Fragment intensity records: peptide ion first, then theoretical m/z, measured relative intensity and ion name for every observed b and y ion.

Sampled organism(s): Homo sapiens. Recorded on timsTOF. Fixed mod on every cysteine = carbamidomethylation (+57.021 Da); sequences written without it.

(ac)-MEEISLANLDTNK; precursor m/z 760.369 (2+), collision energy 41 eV
303.101 65 b2
362.203 24 y3
432.144 34 b3
477.230 23 y4
545.228 28 b4
590.314 4 y5
632.260 21 b5
704.357 16 y6
775.394 100 y7
816.381 42 b7
888.479 22 y8
930.424 21 b8
975.511 52 y9
1043.508 10 b9
1088.595 6 y10
1217.637 25 y11

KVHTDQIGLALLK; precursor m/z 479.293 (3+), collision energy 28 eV
260.197 57 y2
355.185 50 b6++
373.281 45 y3
444.318 56 y4
557.402 40 y5
581.304 77 b5
614.424 83 y6
645.382 100 b12++
709.363 56 b6
727.508 7 y7

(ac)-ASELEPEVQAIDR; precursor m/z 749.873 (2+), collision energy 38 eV
330.130 92 b3
443.214 91 b4
474.267 31 y4
572.256 33 b5
602.326 69 y5
701.394 35 y6
830.437 19 y7
927.489 100 y8
1056.532 48 y9
1169.616 51 y10

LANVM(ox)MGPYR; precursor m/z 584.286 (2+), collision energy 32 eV
492.257 100 y4
623.297 65 y5
770.332 48 y6
869.401 60 y7
983.444 66 y8
1054.481 40 y9

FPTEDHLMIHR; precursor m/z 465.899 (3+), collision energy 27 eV
346.176 23 b3
364.156 40 b6++
403.726 68 y6++
425.262 53 y3
461.240 66 y7++
475.219 23 b4
525.761 63 y8++
556.302 4 y4
576.285 100 y9++
624.811 37 y10++
669.386 60 y5
727.305 17 b6
806.445 26 y6
840.389 26 b7
921.472 16 y7
1050.515 40 y8
1151.563 17 y9

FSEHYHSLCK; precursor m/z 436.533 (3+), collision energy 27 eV
307.143 100 y2
420.228 27 y3
472.724 35 y7++
507.260 20 y4
580.761 46 y9++
644.318 29 y5
664.273 35 b5
807.382 47 y6
944.441 9 y7

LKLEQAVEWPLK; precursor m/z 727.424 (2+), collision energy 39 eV
543.329 70 y4
672.372 96 y5
771.440 100 y6
842.477 33 y7
911.520 64 b8
970.536 82 y8
1099.578 71 y9
1212.662 45 y10

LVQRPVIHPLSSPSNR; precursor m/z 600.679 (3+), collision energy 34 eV
341.218 29 b3
429.227 35 y8++
472.295 56 b8++
473.247 31 y4
497.319 28 b4
520.822 38 b9++
560.279 16 y5
577.364 26 b10++
594.372 16 b5
647.311 43 y6
652.359 27 y12++
693.441 23 b6
760.395 100 y7
794.439 41 y14++
806.525 51 b7
843.974 19 y15++
857.448 17 y8
943.584 24 b8
1206.659 4 y11

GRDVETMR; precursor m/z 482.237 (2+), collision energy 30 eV
306.159 88 y2
329.157 78 b3
407.207 63 y3
536.250 23 y4
557.268 75 b5
635.318 49 y5
658.315 67 b6
750.345 59 y6
789.356 85 b7
906.446 100 y7

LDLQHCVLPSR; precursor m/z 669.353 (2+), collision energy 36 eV
359.204 37 y3
470.261 38 b4
472.288 20 y4
571.356 19 y5
607.320 20 b5
731.387 100 y6
767.350 19 b6
866.419 18 b7
868.446 31 y7
979.503 27 b8
996.504 19 y8

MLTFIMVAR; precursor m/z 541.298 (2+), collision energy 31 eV
476.265 67 y4
493.248 76 b4
589.349 100 y5
736.417 67 y6
837.465 39 y7